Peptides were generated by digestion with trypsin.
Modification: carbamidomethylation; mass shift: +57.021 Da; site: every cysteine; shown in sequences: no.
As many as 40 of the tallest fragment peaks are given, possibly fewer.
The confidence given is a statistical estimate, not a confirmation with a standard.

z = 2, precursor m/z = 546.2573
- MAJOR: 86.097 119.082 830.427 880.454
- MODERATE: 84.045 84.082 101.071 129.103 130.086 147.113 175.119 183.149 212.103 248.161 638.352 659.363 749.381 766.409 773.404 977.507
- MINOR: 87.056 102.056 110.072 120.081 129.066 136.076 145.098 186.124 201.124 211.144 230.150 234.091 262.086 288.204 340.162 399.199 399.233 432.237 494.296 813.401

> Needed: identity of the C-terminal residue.
It is arginine (R).

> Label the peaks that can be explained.
| m/z | ion |
|---|---|
| 175.119 | y1 +R |
| 432.237 | y3 +WA |
| 659.363 | y5 +IN |
| 773.404 | y6 +N |
| 830.427 | y7 +G |
| 262.086 | b2 +TC |
| 813.401 | y7-17 |
| 234.091 | a2 |
| 399.199 | int(GNIN) |
| 86.097 | imm(L/I) |
| 87.056 | imm(N) |

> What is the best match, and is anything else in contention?
TCGNINWAR
Certainty: very strong
Close rivals: nothing close

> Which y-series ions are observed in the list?
y1, y3, y5, y6 and y7.

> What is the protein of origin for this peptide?
Zinc finger Ran-binding domain-containing protein 2 (G4M1D1), residues 67 to 75.